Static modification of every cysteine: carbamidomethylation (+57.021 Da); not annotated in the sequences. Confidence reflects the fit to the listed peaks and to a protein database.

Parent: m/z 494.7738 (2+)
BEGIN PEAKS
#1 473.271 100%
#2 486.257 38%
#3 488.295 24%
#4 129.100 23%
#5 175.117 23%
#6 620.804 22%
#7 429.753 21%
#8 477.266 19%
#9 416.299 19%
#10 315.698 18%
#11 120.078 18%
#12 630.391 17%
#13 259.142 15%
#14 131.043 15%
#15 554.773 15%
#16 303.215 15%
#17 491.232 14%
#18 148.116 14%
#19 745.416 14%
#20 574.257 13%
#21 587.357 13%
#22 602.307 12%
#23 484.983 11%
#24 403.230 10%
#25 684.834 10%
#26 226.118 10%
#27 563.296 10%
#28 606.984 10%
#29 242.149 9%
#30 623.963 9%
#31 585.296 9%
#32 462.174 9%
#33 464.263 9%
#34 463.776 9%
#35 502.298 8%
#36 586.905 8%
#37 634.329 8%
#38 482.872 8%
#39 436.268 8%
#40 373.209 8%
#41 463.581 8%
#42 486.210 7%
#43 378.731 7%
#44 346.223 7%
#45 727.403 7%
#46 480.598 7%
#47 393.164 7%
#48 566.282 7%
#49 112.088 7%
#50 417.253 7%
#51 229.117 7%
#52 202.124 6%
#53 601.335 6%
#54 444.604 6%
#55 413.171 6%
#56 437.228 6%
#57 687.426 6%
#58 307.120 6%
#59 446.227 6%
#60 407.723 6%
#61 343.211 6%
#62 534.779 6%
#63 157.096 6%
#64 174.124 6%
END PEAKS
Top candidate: [Carbamyl]-SLDDVIKR
Confidence: high
Other candidates: none close
PTMs: carbamylation on the N-terminus; Elemental formula: C41H73N13O15; Precursor mass error: -1.9 ppm; Share of listed intensity explained: 26%; Bonds covered: 6 of 7; Species: Homo sapiens; Neutral mass: 987.533 Da; Stretches of unproven order: D4-V5
Identified fragments: 175.117 is y1, 303.215 is y2, 416.299 is y3, 630.391 is y5, 315.698 is y5^2, 745.416 is y6, 373.209 is y6^2, 429.753 is y7^2, 131.043 is b1, 407.723 is b7^2, 727.403 is y6-H2O, 226.118 is b2-H2O, 486.257 is parent-NH3^2

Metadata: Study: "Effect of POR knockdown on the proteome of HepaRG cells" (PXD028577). The specimen is from Homo sapiens. Proteins were subjected to digestion with trypsin. Which instrument? 6550 iFunnel Q-TOF LC/MS.